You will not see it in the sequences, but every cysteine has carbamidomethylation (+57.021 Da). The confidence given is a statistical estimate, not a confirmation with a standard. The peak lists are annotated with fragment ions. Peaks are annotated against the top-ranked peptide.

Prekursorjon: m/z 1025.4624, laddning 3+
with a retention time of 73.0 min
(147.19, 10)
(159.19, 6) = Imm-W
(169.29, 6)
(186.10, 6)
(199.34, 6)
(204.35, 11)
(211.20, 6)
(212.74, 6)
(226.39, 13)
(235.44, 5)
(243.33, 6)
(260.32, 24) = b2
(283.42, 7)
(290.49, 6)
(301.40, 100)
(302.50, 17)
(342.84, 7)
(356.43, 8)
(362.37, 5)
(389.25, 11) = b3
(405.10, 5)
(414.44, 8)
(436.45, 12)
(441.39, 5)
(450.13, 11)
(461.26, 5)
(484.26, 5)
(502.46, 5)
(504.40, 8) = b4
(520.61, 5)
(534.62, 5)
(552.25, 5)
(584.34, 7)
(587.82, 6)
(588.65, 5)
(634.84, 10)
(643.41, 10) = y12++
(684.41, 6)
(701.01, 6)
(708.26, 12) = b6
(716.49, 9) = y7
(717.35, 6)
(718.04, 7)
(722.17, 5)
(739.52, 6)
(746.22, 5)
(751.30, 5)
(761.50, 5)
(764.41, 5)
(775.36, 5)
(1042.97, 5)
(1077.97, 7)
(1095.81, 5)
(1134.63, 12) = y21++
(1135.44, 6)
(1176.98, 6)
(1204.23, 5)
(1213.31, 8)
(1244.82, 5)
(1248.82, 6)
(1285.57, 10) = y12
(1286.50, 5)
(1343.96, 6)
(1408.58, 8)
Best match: VCEDFGVIATFDPKPIPGNWDGAGCHTN
ID confidence: probable
Precursor error: -1.5 ppm
Share of listed intensity explained: 18%
Bond coverage: 7 of 27
Source protein: Glutamine synthetase (V9GZG5)
Residues: 226-253
Measured neutral mass: 3073.365 Da
Cleavage: one end was not made by the enzyme
Residues whose order the peaks leave open: V1-C2, F5-G6, I8-I16, P17-D21, G22-N28

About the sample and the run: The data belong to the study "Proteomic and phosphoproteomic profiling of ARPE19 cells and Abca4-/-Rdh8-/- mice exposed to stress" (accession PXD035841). Organisms in this study: Homo sapiens and Mus musculus. Recorded for this sample: genotype: Abca4-/-Rdh8-/- double knockout; material: retina. The protein sample was treated with trypsin for digestion. Acquisition: HCD on Orbitrap Fusion Lumos. The fragment scans are low resolution (about ±0.5 m/z).